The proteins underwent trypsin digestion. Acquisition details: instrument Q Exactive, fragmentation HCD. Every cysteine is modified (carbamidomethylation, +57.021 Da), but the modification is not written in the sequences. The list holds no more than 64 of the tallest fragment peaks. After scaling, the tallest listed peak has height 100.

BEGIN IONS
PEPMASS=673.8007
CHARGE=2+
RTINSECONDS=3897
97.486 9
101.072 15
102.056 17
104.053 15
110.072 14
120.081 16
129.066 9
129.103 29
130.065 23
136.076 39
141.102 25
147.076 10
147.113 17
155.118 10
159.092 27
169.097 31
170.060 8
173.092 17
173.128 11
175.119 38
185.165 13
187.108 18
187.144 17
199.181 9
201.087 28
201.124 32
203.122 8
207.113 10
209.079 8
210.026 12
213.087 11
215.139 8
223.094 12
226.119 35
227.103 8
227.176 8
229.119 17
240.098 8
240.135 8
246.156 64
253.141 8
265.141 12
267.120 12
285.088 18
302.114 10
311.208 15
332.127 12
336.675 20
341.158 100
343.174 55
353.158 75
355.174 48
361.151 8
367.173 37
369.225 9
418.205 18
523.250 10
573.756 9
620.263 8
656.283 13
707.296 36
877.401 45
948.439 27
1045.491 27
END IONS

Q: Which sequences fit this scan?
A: {"WDPAGLSSDGDAR": 0.90}

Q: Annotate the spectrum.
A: imm(W) at 159.092 | y1 at 175.119 | internal PAG at 226.119 | y2 at 246.156 | b2 at 302.114 | y3-H2O at 343.174 | y4 at 418.205 | y11 2+ at 523.250 | y6 at 620.263 | y7 at 707.296 | y9 at 877.401 | y10 at 948.439 | y11 at 1045.491